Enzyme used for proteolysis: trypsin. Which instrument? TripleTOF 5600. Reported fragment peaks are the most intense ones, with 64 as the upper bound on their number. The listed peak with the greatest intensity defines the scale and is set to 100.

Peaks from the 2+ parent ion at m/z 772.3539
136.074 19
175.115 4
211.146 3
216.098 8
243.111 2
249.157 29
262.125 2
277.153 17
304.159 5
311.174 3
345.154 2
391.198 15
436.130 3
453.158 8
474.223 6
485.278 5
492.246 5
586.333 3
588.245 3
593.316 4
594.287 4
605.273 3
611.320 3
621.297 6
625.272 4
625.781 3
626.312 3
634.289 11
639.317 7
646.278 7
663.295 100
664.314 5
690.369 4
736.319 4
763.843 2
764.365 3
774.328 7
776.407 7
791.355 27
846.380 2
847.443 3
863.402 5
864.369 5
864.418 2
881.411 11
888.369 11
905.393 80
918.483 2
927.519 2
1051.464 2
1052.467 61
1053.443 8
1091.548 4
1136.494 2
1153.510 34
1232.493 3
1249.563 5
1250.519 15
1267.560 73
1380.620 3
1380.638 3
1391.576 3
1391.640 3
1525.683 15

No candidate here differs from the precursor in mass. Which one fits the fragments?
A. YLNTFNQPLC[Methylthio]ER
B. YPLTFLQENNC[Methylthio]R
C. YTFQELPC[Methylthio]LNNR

A fits best. The counts of b and y ions that match are 17 for A, 2 for B and 2 for C.

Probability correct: 99%
Annotation: immonium Y (136.074), y1 (175.115), PL internal (211.146), NT internal (216.098), NQ internal (243.111), a2 (249.157), b2 (277.153), y2 (304.159), b3 (391.198), y3-NH3 (436.130), y3 (453.158), b4 (492.246), a5 (611.320), b5-H2O (621.297), y10-H2O++ (625.272), y10-H2O++ iso1 (625.781), y10++ (634.289), b5 (639.317), y5-NH3 (646.278), y5 (663.295), b6-NH3 (736.319), precursor-NH3++ (763.843), y6-NH3 (774.328), y6 (791.355), b7-H2O (863.402), b7-H2O iso1 (864.418), b7 (881.411), y7-NH3 (888.369), y7 (905.393), y8 (1052.467), b9 (1091.548), y9-NH3 (1136.494), y9 (1153.510), y10-H2O (1249.563), y10-NH3 (1250.519), y10 (1267.560), y11 (1380.638)